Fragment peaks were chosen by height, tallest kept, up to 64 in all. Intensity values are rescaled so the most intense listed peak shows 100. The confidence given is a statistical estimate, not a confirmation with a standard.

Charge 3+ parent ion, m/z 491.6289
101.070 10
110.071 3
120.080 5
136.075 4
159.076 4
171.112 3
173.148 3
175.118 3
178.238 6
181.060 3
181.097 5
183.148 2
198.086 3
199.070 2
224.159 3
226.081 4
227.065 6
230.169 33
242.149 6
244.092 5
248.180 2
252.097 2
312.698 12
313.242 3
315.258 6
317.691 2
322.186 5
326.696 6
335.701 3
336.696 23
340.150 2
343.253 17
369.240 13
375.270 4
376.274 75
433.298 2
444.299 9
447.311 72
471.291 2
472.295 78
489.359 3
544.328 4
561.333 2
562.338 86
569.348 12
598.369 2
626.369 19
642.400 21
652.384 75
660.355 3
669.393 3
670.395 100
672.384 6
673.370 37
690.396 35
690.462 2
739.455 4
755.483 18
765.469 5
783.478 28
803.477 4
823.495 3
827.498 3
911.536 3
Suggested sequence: (tmt)-LEPTLQDAK(tmt) [very high]
Modified residues: a TMT 6/10/11-plex tag on the N-terminus and a TMT 6/10/11-plex tag on K9
Precursor mass error: -0.2 ppm
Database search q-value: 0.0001
Taxon: Felis catus
Neutral mass: 1471.865 Da
Order not shown by the fragments: none
Annotated peaks:
101.070	Q immonium
224.159	y2 2+
230.169	whole tag
242.149	internal LQ
244.092	internal QD
315.258	a1
336.696	y4-H2O 2+
343.253	b1
376.274	y1
444.299	a2
447.311	y2
472.295	b2
544.328	y3-H2O
562.338	y3
569.348	b3
642.400	a4
652.384	b4-H2O
670.395	b4
672.384	y4-H2O
673.370	y4-NH3
690.396	y4
755.483	a5
765.469	b5-H2O
783.478	b5
803.477	y5
911.536	b6

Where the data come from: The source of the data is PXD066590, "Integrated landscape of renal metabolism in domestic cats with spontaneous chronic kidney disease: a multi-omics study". Species: Felis catus. Experimental condition: material: kidney cortex. Peptides were produced with trypsin as the protease. Instrument of acquisition: Orbitrap Fusion Lumos.